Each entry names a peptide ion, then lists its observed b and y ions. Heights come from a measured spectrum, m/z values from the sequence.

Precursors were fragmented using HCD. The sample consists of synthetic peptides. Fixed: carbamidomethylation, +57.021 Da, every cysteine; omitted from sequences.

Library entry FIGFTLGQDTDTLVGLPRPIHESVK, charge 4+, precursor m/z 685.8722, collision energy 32
• pic 147.11 intensité 700 (y1)
• pic 246.18 intensité 500 (y2)
• pic 261.16 intensité 2300 (b2)
• pic 318.18 intensité 1500 (b3)
• pic 333.21 intensité 1200 (y3)
• pic 444.60 intensité 200 (y12³⁺)
• pic 462.26 intensité 600 (y4)
• pic 465.25 intensité 500 (b4)
• pic 531.81 intensité 1500 (y9²⁺)
• pic 566.30 intensité 1100 (b5)
• pic 588.35 intensité 800 (y10²⁺)
• pic 599.31 intensité 500 (y5)
• pic 616.86 intensité 10000 (y11²⁺)
• pic 666.39 intensité 9600 (y12²⁺)
• pic 679.38 intensité 900 (b6)
• pic 722.94 intensité 3601 (y13²⁺)
• pic 736.40 intensité 200 (b7)
• pic 759.41 intensité 100 (y21³⁺)
• pic 773.46 intensité 4099 (y14²⁺)
• pic 808.44 intensité 100 (y22³⁺)
• pic 809.45 intensité 400 (y7)
• pic 830.97 intensité 3401 (y15²⁺)
• pic 864.46 intensité 300 (b8)
• pic 865.46 intensité 200 (b24³⁺)
• pic 881.50 intensité 2300 (y16²⁺)
• pic 939.01 intensité 2900 (y17²⁺)
• pic 979.49 intensité 500 (b9)
• pic 1003.04 intensité 300 (y18²⁺)
• pic 1015.04 intensité 300 (b19²⁺)
• pic 1031.55 intensité 1899 (y19²⁺)
• pic 1062.61 intensité 1200 (y9)
• pic 1080.54 intensité 100 (b10)
• pic 1088.09 intensité 300 (y20²⁺)
• pic 1175.69 intensité 100 (y10)
• pic 1195.56 intensité 300 (b11)
• pic 1232.71 intensité 800 (y11)
• pic 1296.61 intensité 300 (b12)
• pic 1331.78 intensité 300 (y12)

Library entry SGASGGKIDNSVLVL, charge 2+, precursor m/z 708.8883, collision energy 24
• pic 132.10 intensité 300 (y1)
• pic 145.06 intensité 200 (b2)
• pic 216.10 intensité 500 (b3)
• pic 231.17 intensité 4600 (y2)
• pic 303.13 intensité 400 (b4)
• pic 344.25 intensité 1000 (y3)
• pic 360.15 intensité 200 (b5)
• pic 417.17 intensité 100 (b6)
• pic 487.73 intensité 2400 (b11²⁺)
• pic 537.26 intensité 7100 (b12²⁺)
• pic 545.27 intensité 700 (b7)
• pic 593.81 intensité 10000 (b13²⁺)
• pic 643.34 intensité 2600 (b14²⁺)
• pic 658.35 intensité 500 (b8)
• pic 773.38 intensité 200 (b9)
• pic 887.42 intensité 300 (b10)
• pic 974.45 intensité 1300 (b11)
• pic 1073.52 intensité 5000 (b12)
• pic 1114.65 intensité 100 (y11)
• pic 1186.61 intensité 4900 (b13)
• pic 1285.67 intensité 200 (b14)

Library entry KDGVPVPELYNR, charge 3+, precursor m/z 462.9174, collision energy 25
• pic 175.12 intensité 100 (y1)
• pic 244.13 intensité 400 (b2)
• pic 249.14 intensité 1000 (b5²⁺)
• pic 283.16 intensité 100 (y4²⁺)
• pic 289.16 intensité 200 (y2)
• pic 396.21 intensité 10000 (y6²⁺)
• pic 400.22 intensité 3201 (b4)
• pic 452.23 intensité 1400 (y3)
• pic 497.27 intensité 2800 (b5)
• pic 565.31 intensité 2400 (y4)
• pic 596.34 intensité 4199 (b6)
• pic 694.35 intensité 1400 (y5)
• pic 791.40 intensité 4700 (y6)
• pic 822.44 intensité 400 (b8)

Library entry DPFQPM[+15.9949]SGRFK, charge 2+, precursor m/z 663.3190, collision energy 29
• pic 147.11 intensité 300 (y1)
• pic 213.09 intensité 1700 (b2)
• pic 294.18 intensité 200 (y2)
• pic 360.16 intensité 2900 (b3)
• pic 419.72 intensité 1200 (y7²⁺)
• pic 483.74 intensité 600 (y8²⁺)
• pic 488.21 intensité 3301 (b4)
• pic 507.30 intensité 300 (y4)
• pic 557.28 intensité 800 (y9²⁺)
• pic 590.27 intensité 100 (b10²⁺)
• pic 594.34 intensité 500 (y5)
• pic 605.81 intensité 7900 (y10²⁺)
• pic 741.37 intensité 400 (y6)
• pic 838.42 intensité 10000 (y7)
• pic 966.48 intensité 1300 (y8)
• pic 1113.55 intensité 500 (y9)

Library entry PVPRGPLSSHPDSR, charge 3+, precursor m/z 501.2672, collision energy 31
• pic 175.12 intensité 300 (y1)
• pic 197.13 intensité 1400 (b2)
• pic 237.62 intensité 500 (y4²⁺)
• pic 262.15 intensité 5000 (y2)
• pic 306.15 intensité 600 (y5²⁺)
• pic 349.66 intensité 200 (y6²⁺)
• pic 377.18 intensité 200 (y3)
• pic 393.18 intensité 200 (y7²⁺)
• pic 446.26 intensité 100 (b9²⁺)
• pic 474.23 intensité 5000 (y4)
• pic 514.79 intensité 900 (b10²⁺)
• pic 526.76 intensité 100 (y10²⁺)
• pic 611.29 intensité 500 (y5)
• pic 620.83 intensité 1700 (b12²⁺)
• pic 653.34 intensité 10000 (y12²⁺)
• pic 698.32 intensité 300 (y6)
• pic 702.87 intensité 900 (y13²⁺)
• pic 717.44 intensité 200 (b7)
• pic 785.35 intensité 300 (y7)
• pic 804.47 intensité 600 (b8)
• pic 891.50 intensité 1300 (b9)
• pic 1028.56 intensité 200 (b10)
• pic 1052.51 intensité 200 (y10)

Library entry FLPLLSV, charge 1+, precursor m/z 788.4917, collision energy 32
• pic 205.12 intensité 1200 (y2)
• pic 261.16 intensité 4199 (b2)
• pic 318.20 intensité 2400 (y3)
• pic 358.21 intensité 5698 (b3)
• pic 431.29 intensité 300 (y4)
• pic 471.30 intensité 4900 (b4)
• pic 528.34 intensité 10000 (y5)
• pic 584.38 intensité 1300 (b5)
• pic 641.42 intensité 200 (y6)
• pic 671.41 intensité 500 (b6)

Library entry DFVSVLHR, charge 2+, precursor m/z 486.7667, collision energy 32
• pic 175.12 intensité 1300 (y1)
• pic 262.67 intensité 200 (y4²⁺)
• pic 263.10 intensité 5498 (b2)
• pic 306.18 intensité 600 (y5²⁺)
• pic 312.18 intensité 900 (y2)
• pic 355.72 intensité 900 (y6²⁺)
• pic 362.17 intensité 600 (b3)
• pic 425.26 intensité 2100 (y3)
• pic 429.25 intensité 200 (y7²⁺)
• pic 449.20 intensité 200 (b4)
• pic 524.33 intensité 1700 (y4)
• pic 611.36 intensité 10000 (y5)
• pic 710.43 intensité 4299 (y6)

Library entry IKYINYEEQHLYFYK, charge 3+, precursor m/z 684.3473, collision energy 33
• pic 147.11 intensité 7900 (y1)
• pic 242.19 intensité 7998 (b2)
• pic 310.18 intensité 10000 (y2)
• pic 405.25 intensité 6001 (b3)
• pic 435.73 intensité 1500 (y6²⁺)
• pic 457.24 intensité 6899 (y3)
• pic 518.33 intensité 600 (b4)
• pic 527.27 intensité 300 (b8²⁺)
• pic 564.28 intensité 400 (y8²⁺)
• pic 620.31 intensité 8101 (y4)
• pic 628.80 intensité 1300 (y9²⁺)
• pic 632.38 intensité 300 (b5)
• pic 659.82 intensité 2800 (b10²⁺)
• pic 710.33 intensité 2600 (y10²⁺)
• pic 716.37 intensité 1000 (b11²⁺)
• pic 733.39 intensité 4600 (y5)
• pic 767.35 intensité 5698 (y11²⁺)
• pic 795.44 intensité 300 (b6)
• pic 797.90 intensité 800 (b12²⁺)
• pic 823.90 intensité 3101 (y12²⁺)
• pic 870.45 intensité 4500 (y6)
• pic 905.43 intensité 4399 (y13²⁺)
• pic 924.48 intensité 300 (b7)
• pic 969.48 intensité 1600 (y14²⁺)
• pic 998.51 intensité 1801 (y7)
• pic 1053.53 intensité 400 (b8)
• pic 1127.55 intensité 3101 (y8)
• pic 1181.58 intensité 500 (b9)
• pic 1256.59 intensité 3000 (y9)
• pic 1318.64 intensité 400 (b10)
• pic 1419.66 intensité 2400 (y10)
• pic 1533.70 intensité 2800 (y11)
• pic 1646.78 intensité 300 (y12)

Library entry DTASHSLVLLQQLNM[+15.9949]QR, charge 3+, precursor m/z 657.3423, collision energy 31
• pic 175.12 intensité 700 (y1)
• pic 217.08 intensité 300 (b2)
• pic 282.63 intensité 200 (y4²⁺)
• pic 303.18 intensité 900 (y2)
• pic 403.20 intensité 200 (y6²⁺)
• pic 406.20 intensité 600 (b8²⁺)
• pic 450.21 intensité 1400 (y3)
• pic 462.74 intensité 1100 (b9²⁺)
• pic 467.23 intensité 400 (y7²⁺)
• pic 512.21 intensité 500 (b5)
• pic 519.28 intensité 900 (b10²⁺)
• pic 523.77 intensité 200 (y8²⁺)
• pic 564.26 intensité 5601 (y4)
• pic 583.31 intensité 200 (b11²⁺)
• pic 599.24 intensité 1300 (b6)
• pic 647.34 intensité 500 (b12²⁺)
• pic 677.34 intensité 4900 (y5)
• pic 703.89 intensité 200 (b13²⁺)
• pic 712.33 intensité 3301 (b7)
• pic 805.40 intensité 5498 (y6)
• pic 811.39 intensité 10000 (b8)
• pic 834.42 intensité 200 (b15²⁺)
• pic 924.48 intensité 10000 (b9)
• pic 933.46 intensité 3601 (y7)
• pic 1037.56 intensité 2800 (b10)
• pic 1046.54 intensité 700 (y8)
• pic 1165.62 intensité 800 (b11)
• pic 1293.68 intensité 300 (b12)

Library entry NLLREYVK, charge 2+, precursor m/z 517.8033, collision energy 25
• pic 147.11 intensité 5298 (y1)
• pic 228.13 intensité 1200 (b2)
• pic 246.18 intensité 1500 (y2)
• pic 341.22 intensité 200 (b3)
• pic 395.22 intensité 600 (b6²⁺)
• pic 404.24 intensité 800 (y6²⁺)
• pic 409.24 intensité 900 (y3)
• pic 460.78 intensité 800 (y7²⁺)
• pic 497.32 intensité 500 (b4)
• pic 538.29 intensité 200 (y4)
• pic 626.36 intensité 1600 (b5)
• pic 694.39 intensité 800 (y5)
• pic 789.43 intensité 3999 (b6)
• pic 807.47 intensité 3101 (y6)
• pic 888.49 intensité 10000 (b7)